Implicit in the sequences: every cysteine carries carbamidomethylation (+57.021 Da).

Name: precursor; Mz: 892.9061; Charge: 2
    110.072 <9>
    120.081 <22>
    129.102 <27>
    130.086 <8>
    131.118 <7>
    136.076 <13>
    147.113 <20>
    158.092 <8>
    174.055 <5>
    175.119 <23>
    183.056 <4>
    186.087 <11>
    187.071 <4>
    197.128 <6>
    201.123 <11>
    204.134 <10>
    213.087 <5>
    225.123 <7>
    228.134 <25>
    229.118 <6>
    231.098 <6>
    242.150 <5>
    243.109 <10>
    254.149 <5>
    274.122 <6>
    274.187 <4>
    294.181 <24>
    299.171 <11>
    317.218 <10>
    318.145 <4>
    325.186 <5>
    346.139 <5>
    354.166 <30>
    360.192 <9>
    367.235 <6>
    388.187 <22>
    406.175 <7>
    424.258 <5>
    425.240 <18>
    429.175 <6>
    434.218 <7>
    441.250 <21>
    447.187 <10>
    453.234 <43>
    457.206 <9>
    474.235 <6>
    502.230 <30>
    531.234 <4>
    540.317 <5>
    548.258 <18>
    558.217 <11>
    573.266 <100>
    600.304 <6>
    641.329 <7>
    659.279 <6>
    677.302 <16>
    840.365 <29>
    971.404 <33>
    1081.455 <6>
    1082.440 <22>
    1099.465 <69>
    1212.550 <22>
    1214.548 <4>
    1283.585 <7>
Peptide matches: {"[Gln->pyro-Glu]-QYINAIQMYENCVR": "99%"}
Mods: cyclisation to pyroglutamate on the N-terminus | Intensity explained: 54% | Order taken from the database: Q1-I3
Annotated peaks:
175.119: y1
274.187: y2
434.218: y3
548.258: y4
677.302: y5
840.365: y6
971.404: y7
1099.465: y8
1212.550: y9
1283.585: y10
388.187: b3
502.230: b4
573.266: b5
158.092: y1-NH3
531.234: y4-NH3
1081.455: y8-H2O
1082.440: y8-NH3
360.192: a3
474.235: a4
186.087: internal-NA
228.134: internal-IN
242.150: internal-IQ
299.171: internal-INA
136.076: immonium Y

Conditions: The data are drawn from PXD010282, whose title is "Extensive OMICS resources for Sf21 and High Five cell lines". Species listed for the study: Spodoptera frugiperda and Trichoplusia ni. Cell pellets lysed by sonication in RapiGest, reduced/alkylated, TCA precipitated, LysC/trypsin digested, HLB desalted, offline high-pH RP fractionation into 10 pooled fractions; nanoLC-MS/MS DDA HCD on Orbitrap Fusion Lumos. Sample conditions: strain: Sf21; material: cells; extract: tryptic peptides, high pH reversed-phase prefractionated; method: MaxQuant Andromeda peak list, HCD FTMS. Cleaved with trypsin. Fragment m/z values are singly charged equivalents where a charge could be assigned, and as recorded otherwise.